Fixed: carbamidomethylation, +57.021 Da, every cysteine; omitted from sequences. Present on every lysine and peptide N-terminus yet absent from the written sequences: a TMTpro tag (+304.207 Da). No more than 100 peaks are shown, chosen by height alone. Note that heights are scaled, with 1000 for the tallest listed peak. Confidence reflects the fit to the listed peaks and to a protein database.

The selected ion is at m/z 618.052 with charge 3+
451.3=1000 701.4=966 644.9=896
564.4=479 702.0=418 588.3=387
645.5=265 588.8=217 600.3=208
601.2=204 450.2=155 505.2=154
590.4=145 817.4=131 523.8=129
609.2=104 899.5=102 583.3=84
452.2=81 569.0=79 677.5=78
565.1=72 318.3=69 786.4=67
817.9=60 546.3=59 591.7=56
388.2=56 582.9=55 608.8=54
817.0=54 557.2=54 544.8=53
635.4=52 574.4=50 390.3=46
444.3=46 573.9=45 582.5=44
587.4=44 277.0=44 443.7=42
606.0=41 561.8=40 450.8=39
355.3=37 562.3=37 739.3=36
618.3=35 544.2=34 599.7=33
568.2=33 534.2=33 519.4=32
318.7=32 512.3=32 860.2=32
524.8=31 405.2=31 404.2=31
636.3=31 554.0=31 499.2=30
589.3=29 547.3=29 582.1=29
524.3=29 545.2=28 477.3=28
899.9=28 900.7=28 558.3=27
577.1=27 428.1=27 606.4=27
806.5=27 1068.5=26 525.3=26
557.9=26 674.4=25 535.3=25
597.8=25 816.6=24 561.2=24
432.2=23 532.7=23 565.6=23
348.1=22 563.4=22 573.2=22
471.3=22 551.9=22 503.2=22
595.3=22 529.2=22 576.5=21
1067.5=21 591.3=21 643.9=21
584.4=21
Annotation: b6++ at 450.2; y1 at 451.3; y1 isotope at 452.2; b7++ at 523.8; a3 at 562.3; y2 at 564.4; y7++ at 583.3; b8++ at 588.3; b3 at 590.4; b3 isotope at 591.3; b9++ at 644.9; y3 at 677.5; b10++ at 701.4; b5 at 786.4; y4 at 806.5; b6 at 899.5
Candidate: GLDPVIFELIK (confident)
Modifications: only the fixed ones
Monoisotopic mass: 1851.1367 Da
Matched intensity: 52%
Bonds covered: 8 of 10
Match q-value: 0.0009
Taxon: Streptomyces formicae
Order not fixed by the main ion series: G1-D3

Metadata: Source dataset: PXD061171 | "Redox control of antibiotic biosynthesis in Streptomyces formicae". The sample was prepared from Streptomyces formicae. Conditions of this sample: material: whole-cell biomass; medium: SFM agar; time: 5 days growth. Protease used: trypsin. Spectra were recorded on Orbitrap Eclipse using CID fragmentation. Fragment masses are of low resolution, good to about 0.5 m/z.